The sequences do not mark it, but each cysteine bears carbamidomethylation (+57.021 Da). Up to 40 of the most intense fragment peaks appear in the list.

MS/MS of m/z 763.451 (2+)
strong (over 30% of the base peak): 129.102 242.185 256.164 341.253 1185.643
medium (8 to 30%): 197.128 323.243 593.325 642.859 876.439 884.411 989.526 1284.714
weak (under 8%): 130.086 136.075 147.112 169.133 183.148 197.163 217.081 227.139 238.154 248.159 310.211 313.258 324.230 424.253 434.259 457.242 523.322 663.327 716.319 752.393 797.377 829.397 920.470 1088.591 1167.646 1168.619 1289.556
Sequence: LKVPVINVNDSVTK, secure, 99%
PTMs: none
Chemical formula: C68H120N18O21
Intensity explained: 83%
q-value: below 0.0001
Species: Nasonia vitripennis
Precursor neutral mass: 1524.887 Da
Assignments: {"129.102": "y1-H2O", "130.086": "y1-NH3", "147.112": "y1", "169.133": "int. VP-CO", "197.128": "int. VP", "242.185": "b2", "248.159": "y2", "310.211": "int. PVI", "313.258": "a3", "323.243": "b3-H2O", "324.230": "b3-NH3", "341.253": "b3", "424.253": "int. PVIN", "434.259": "y4", "523.322": "int. PVINV", "593.325": "y11²⁺", "642.859": "y12²⁺", "663.327": "y6", "876.439": "y8", "989.526": "y9", "1088.591": "y10", "1168.619": "y11-NH3", "1185.643": "y11", "1284.714": "y12"}

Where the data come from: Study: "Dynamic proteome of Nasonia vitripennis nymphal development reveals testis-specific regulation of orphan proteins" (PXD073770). Species of origin: Nasonia vitripennis. Proteins were proteolysed with trypsin. Instrument for these spectra: Q Exactive HF.